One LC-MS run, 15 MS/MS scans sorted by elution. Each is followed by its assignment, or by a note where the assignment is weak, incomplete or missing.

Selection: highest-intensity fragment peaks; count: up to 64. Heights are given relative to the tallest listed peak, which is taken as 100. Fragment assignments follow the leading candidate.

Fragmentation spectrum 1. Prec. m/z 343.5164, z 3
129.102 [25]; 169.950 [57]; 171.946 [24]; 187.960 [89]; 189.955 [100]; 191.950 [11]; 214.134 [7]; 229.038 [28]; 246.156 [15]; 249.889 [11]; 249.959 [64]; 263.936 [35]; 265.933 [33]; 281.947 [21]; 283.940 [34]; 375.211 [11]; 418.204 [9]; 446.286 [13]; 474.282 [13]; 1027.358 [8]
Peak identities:
y2	246.156
y4	418.204
b3	375.211
b4	474.282
a4	446.286
What it could be:
1) RFAVHGDAR, 90%
Intensity explained: 10%
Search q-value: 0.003

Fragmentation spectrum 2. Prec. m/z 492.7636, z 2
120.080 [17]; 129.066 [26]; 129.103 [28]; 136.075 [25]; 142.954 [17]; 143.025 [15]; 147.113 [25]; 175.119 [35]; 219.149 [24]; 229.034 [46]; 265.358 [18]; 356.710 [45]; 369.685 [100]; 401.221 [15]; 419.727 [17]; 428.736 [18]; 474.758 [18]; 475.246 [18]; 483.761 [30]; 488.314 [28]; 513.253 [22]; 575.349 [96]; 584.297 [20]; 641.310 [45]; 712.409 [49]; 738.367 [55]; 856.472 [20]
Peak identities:
y1	175.119
y4	488.314
y5	575.349
y6	712.409
y6^2+	356.710
y8	856.472
y8^2+	428.736
b2	129.066
y8-18^2+	419.727
parent-18^2+	483.761
What it could be:
1) GAGSHSLTVR, 99%
Intensity explained: 42%
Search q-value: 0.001

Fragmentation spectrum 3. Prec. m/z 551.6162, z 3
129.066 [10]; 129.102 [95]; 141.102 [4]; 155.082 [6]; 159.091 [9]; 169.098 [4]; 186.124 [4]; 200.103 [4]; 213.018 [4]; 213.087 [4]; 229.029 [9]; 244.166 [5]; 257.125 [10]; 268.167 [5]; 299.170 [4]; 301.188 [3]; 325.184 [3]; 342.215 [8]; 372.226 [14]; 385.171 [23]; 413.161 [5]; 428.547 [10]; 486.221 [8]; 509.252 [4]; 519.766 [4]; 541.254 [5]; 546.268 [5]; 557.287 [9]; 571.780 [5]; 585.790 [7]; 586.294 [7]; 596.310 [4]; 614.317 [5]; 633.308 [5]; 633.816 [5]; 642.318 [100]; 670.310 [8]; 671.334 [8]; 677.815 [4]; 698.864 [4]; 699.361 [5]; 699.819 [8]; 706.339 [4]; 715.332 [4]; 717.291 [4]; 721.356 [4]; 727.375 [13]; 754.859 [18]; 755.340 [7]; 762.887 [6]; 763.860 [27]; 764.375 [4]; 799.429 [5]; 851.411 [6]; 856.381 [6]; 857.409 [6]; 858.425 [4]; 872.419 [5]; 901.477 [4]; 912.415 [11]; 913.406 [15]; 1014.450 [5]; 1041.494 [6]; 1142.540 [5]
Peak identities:
y11^2+	642.318
y11^3+	428.547
y12^2+	698.864
y13^2+	762.887
b2	257.125
y1-18	129.102
y11-18^2+	633.308
y11-17^2+	633.816
b7-17	856.381
b10-18^2+	614.317
a3	342.215
y12^2+ iso1	699.361
What it could be:
1) QQLQM[Oxidation]EVKMLSSSK, 40%
2) QQLQMEVKM[Oxidation]LSSSK, 20%

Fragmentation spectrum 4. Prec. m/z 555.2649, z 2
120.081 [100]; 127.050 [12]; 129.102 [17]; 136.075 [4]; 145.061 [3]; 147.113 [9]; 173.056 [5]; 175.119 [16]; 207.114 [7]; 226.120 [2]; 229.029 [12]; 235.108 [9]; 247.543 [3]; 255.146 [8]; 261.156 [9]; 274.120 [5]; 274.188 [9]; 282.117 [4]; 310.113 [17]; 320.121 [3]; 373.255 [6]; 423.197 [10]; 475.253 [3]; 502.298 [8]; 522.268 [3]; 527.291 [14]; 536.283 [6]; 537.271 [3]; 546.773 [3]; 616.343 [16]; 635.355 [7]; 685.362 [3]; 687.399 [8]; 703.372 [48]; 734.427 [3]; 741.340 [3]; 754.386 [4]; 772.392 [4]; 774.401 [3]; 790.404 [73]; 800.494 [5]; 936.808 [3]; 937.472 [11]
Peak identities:
y1	175.119
y2	274.188
y3	373.255
y4	502.298
y5	616.343
y6	703.372
y7	790.404
y8	937.472
b2	173.056
b3	320.121
y6-18	685.362
y7-18	772.392
a2	145.061
int. FS-28	207.114
int. FS	235.108
immonium F	120.081
What it could be:
1) GDFSSNEVVR, 99%
Intensity explained: 64%
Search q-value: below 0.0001

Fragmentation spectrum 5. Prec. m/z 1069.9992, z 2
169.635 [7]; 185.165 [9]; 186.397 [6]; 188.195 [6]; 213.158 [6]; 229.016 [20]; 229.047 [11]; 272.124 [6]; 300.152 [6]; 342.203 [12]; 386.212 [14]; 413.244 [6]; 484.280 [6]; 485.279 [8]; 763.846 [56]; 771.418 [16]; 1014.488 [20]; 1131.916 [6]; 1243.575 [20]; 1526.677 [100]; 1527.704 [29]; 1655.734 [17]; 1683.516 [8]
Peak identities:
y4	386.212
y5	485.279
y9	771.418
y12	1014.488
y15	1243.575
y18	1526.677
y18^2+	763.846
y19	1655.734
b2	213.158
b3	342.203
b4	413.244
b5	484.280
a2	185.165
int. EAA	272.124
What it could be:
1) IVEAAEPGEGGDGADGSAAVGPGR, 90%
Intensity explained: 75%
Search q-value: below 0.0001

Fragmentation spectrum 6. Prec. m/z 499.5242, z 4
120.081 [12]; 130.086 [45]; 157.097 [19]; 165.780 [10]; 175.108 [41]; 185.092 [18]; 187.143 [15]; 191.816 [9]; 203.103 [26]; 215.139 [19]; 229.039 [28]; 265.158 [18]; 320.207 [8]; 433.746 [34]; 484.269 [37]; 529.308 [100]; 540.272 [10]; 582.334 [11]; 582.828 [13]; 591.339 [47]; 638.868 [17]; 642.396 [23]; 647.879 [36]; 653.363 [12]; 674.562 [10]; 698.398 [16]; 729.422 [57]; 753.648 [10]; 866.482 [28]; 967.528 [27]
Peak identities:
y4	529.308
y4^2+	265.158
y7	866.482
y7^2+	433.746
y8	967.528
y8^2+	484.269
y1-17	130.086
What it could be:
1) IRTLNADLMTLSHREPK, 60%

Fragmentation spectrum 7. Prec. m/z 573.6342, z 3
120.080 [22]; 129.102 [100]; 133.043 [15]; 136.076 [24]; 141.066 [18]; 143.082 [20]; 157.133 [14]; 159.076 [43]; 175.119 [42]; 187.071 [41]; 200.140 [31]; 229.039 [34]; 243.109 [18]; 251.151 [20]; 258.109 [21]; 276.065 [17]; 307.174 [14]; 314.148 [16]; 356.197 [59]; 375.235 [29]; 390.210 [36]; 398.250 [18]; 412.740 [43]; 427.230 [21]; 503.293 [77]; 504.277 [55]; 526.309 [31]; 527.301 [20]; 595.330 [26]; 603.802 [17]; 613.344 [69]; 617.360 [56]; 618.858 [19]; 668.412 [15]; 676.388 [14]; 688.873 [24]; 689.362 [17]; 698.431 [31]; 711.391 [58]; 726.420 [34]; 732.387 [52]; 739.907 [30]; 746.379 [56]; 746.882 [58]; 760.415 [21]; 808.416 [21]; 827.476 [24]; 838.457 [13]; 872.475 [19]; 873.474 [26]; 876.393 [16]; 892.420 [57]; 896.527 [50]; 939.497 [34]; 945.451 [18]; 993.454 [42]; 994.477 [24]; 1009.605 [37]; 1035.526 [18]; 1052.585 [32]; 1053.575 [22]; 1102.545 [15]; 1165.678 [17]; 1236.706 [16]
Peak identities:
y1	175.119
y3	375.235
y4	504.277
y5	617.360
y6	732.387
y7	892.420
b3	398.250
b4	526.309
b5	613.344
b5^2+	307.174
b6	726.420
b7	827.476
b5-18	595.330
a6	698.431
immonium C(cam)	133.043
What it could be:
1) RQLQSLTC[Carbamidomethyl]DLESLR, 99%
Intensity explained: 28%
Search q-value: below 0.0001
Likely also present: KLNQALLDLHALGSAR, charge 3, m/z 574.00; its peaks: y4 390.210, y5 503.293, b6 668.412, y7 711.391, y9 939.497, b9 1009.605, y10 1052.585, y12 1236.706

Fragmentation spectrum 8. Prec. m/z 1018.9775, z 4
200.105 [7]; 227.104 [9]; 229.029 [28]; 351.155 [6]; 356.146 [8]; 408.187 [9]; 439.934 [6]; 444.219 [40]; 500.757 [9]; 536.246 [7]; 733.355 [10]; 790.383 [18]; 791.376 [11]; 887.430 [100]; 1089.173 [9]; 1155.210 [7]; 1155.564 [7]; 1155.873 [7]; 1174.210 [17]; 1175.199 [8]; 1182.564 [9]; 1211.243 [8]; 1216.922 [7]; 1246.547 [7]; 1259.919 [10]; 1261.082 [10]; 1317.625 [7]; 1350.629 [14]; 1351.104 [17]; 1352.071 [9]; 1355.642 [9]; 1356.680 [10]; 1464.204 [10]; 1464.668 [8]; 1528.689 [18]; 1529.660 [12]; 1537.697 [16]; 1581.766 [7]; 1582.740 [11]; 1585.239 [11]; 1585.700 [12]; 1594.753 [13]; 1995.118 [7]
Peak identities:
y7	733.355
y8	790.383
y9	887.430
y9^2+	444.219
y10^2+	500.757
y13	1355.642
y15	1581.766
y15^2+	791.376
b2	227.104
b23^2+	1246.547
b4-18	408.187
b5-18	536.246
b25-18^2+	1350.629
b25-17^2+	1351.104
b28-17^2+	1528.689
b29-17^2+	1585.239
int. EPE	356.146
What it could be:
1) EPAQQGPTPSRVELDDSDVFHGEPEPEELPGGTGSQQR, 60%

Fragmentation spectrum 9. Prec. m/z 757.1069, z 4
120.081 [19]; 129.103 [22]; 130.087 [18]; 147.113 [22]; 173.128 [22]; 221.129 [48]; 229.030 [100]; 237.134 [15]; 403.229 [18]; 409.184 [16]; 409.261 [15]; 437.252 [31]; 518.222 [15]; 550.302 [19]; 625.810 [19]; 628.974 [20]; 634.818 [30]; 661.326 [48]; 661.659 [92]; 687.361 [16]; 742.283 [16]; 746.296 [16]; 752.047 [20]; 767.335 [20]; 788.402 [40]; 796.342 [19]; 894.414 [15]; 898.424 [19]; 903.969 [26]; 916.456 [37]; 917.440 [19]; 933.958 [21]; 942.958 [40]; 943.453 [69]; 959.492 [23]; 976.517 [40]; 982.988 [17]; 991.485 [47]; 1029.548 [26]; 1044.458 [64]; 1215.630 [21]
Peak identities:
y3	403.229
y4	550.302
y5	687.361
y6	788.402
y7	916.456
y8	1029.548
y9	1215.630
y16^2+	942.958
y16^3+	628.974
y17^2+	991.485
y17^3+	661.326
b6	746.296
b10	1044.458
y16-18^2+	933.958
a2	221.129
int. HV	237.134
immonium F	120.081
y17^3+ iso1	661.659
y16^2+ iso1	943.453
What it could be:
1) TFEAC[Carbamidomethyl]HVAGAPPGTGQDNWLQTHFVER, 90%
Intensity explained: 55%
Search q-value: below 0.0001

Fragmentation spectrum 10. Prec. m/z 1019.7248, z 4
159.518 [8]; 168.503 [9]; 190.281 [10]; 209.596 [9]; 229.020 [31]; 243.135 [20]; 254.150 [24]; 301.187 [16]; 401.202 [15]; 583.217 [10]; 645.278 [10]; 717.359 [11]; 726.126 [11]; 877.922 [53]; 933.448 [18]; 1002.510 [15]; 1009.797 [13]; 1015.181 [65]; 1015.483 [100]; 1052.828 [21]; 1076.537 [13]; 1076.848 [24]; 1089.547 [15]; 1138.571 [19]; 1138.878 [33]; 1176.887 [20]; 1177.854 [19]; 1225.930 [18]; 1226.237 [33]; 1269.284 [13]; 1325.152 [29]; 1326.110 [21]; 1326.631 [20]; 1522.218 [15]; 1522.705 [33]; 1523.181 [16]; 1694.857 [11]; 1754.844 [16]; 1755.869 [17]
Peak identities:
y3	301.187
y10	1002.510
y11	1089.547
y17	1754.844
y17^2+	877.922
y25^2+	1325.152
y28^2+	1522.218
y29^3+	1052.828
y33^3+	1176.887
b4	401.202
y18-17^2+	933.448
b3-18	254.150
b6-18	645.278
parent-17^4+	1015.483
int. LE	243.135
What it could be:
1) ASLEFDGEALPC[Carbamidomethyl]HPQEQQGVQPLTGC[Carbamidomethyl]HSGLDSVTEGPK, 60%

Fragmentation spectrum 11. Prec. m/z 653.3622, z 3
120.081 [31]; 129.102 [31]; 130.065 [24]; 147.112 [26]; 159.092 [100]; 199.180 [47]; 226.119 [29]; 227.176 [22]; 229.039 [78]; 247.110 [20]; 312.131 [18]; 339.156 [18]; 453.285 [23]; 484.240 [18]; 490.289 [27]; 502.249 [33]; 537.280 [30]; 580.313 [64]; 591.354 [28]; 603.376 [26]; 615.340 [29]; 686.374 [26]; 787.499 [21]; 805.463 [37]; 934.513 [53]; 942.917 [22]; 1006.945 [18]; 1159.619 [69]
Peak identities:
y1	147.112
y4	490.289
y5	603.376
y7	805.463
y8	934.513
y10	1159.619
y10^2+	580.313
b2	227.176
b6	615.340
y1-18	129.102
a2	199.180
int. PQ	226.119
What it could be:
1) IITTGELAPQETTITEIK, 90%
Intensity explained: 48%
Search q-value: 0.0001

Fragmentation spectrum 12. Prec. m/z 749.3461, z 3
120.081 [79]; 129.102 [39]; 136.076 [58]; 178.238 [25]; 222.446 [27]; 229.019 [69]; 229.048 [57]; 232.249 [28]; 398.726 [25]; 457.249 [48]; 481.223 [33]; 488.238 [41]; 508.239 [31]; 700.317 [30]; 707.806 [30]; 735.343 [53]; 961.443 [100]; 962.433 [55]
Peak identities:
y4	457.249
y6	735.343
y8	961.443
y8^2+	481.223
b8^2+	488.238
immonium F	120.081
immonium Y	136.076
What it could be:
1) IM[Oxidation]YSHLVDYFPEYDGPQR, 60%

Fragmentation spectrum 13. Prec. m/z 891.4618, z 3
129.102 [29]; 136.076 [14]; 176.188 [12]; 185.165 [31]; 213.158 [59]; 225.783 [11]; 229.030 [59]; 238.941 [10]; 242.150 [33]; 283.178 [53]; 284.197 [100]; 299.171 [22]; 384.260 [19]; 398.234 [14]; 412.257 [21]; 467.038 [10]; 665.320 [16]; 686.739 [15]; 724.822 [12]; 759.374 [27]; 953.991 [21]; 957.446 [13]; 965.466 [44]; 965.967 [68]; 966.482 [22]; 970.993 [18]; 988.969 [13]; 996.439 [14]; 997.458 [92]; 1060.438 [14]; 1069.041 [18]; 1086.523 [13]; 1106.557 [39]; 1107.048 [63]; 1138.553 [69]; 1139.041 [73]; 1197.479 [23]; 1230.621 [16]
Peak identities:
y8	1060.438
y9	1197.479
y16^2+	997.458
y19^2+	1138.553
y21^2+	1230.621
b2	213.158
b3	284.197
y16-64^2+	965.466
y16-17^2+	988.969
y19-64^2+	1106.557
a2	185.165
int. PGK	283.178
y16-64^2+ iso1	965.967
What it could be:
1) VLALPGKPPFLTQLHSC[Carbamidomethyl]FQTM[Oxidation]DR, 90%
Intensity explained: 52%
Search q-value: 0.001

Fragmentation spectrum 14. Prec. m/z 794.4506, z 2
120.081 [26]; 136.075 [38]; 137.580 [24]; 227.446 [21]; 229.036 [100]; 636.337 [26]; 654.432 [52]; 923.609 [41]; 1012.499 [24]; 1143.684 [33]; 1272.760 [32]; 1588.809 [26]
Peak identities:
y6	654.432
y9	923.609
y11	1143.684
immonium Y	136.075
What it could be:
1) ALMEGYGLVGLPLVR, 60%

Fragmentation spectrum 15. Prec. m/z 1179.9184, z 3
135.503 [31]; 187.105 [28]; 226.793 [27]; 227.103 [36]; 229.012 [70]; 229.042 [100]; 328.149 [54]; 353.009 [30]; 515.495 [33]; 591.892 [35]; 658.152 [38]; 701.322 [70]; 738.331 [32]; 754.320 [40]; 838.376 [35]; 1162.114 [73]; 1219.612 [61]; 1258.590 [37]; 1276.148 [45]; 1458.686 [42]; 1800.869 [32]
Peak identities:
y6	701.322
y7	838.376
y11	1258.590
y13	1458.686
y21^2+	1162.114
y22^2+	1219.612
y23^2+	1276.148
int. TPE	328.149
What it could be:
1) NTPETDESLIDPNILSLNILSSGYIHPAQDDR, 60%

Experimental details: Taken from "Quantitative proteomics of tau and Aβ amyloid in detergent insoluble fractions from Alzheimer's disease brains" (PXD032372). Species of origin: Homo sapiens. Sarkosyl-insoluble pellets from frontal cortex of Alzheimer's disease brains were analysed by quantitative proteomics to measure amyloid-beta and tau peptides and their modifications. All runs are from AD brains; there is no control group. Experimental condition: material: frontal cortex; clinical group: Alzheimer's disease. Digestion protease: trypsin. The peptide ions were fragmented by HCD; the mass spectrometer was Orbitrap Eclipse.